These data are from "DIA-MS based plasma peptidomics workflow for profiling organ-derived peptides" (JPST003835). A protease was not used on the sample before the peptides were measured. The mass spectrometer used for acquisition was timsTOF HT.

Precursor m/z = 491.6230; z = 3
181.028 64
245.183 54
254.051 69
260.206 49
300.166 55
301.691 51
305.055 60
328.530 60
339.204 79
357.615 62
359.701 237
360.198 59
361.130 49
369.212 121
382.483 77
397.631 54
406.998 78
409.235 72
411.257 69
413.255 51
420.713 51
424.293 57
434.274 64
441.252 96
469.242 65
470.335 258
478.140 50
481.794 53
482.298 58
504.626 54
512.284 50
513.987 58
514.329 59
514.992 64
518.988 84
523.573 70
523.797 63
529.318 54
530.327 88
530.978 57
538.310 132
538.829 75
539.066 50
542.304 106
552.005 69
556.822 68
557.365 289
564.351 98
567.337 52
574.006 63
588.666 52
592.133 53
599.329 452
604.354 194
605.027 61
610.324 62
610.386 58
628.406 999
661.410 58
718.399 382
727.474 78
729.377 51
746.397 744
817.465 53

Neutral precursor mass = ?
1471.847 Da, which is the difference m/z − 1.00728 multiplied by 3.

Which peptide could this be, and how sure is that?
GGIRGTGFVASPLLK
Certainty: almost certain, 99%

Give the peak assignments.
b7++ (300.166); ASPL internal (369.212); b5 (441.252); y4 (470.335); b6 (542.304); y5 (557.365); b7 (599.329); y6-H2O (610.386); y6 (628.406); a8 (718.399); y7 (727.474); b8-NH3 (729.377); b8 (746.397)

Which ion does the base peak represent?
The peak at m/z 628.406 is the ion y6, which here means the last 6 residues (ASPLLK), charge 1+.

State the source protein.
Arylsulfatase B (Arsb, P50429), residues 325 to 339.

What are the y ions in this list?
y4, y5, y6 and y7.